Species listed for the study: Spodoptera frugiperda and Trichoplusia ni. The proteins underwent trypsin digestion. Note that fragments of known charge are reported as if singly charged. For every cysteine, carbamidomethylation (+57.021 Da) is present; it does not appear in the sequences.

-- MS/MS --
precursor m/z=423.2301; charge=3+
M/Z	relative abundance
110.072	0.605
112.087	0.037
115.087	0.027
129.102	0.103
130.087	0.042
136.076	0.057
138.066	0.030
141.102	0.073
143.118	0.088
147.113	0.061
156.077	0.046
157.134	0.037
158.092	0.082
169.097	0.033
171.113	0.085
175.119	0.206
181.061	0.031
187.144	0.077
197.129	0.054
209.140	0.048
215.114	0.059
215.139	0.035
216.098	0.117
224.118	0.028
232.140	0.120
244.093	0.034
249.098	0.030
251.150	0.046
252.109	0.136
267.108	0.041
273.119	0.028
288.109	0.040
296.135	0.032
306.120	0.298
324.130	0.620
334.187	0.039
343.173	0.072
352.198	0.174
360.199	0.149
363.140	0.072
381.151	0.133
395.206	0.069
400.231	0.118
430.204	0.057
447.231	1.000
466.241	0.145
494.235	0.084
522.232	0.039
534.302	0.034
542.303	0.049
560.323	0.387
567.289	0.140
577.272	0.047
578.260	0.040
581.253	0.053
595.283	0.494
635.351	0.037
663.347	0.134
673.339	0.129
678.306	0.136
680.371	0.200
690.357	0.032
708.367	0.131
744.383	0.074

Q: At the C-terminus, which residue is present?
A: R (arginine).

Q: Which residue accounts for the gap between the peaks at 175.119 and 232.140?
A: Difference 57.021, in line with glycine (G) (residue mass 57.021).

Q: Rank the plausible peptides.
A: TLHNEIISQGR
P(correct): 99%

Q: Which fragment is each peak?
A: y1+ +R 175.119 | y2+ +G 232.140 | y3+ +Q 360.199 | y4+ +S 447.231 | y4++ 224.118 | b2+ +TL 215.139 | b3+ +H 352.198 | b4+ +N 466.241 | b5+ +E 595.283 | b6+ +I 708.367 | y1-NH3+ 158.092 | y2-NH3+ 215.114 | y3-NH3+ 343.173 | y4-NH3+ 430.204 | y5-H2O+ 542.303 | b2-H2O+ 197.129 | b3-H2O+ 334.187 | b5-H2O+ 577.272 | b5-NH3+ 578.260 | b6-H2O+ 690.357 | a2+ 187.144 | a5+ 567.289 | a6+ 680.371 | int(SQ) 216.098 | int(NE) 244.093 | int(LH) 251.150 | int(HN) 252.109 | int(SQG) 273.119 | int(HNE-H2O) 363.140 | int(HNE) 381.151 | int(LHNE) 494.235 | imm H 110.072 | imm R-NH3 112.087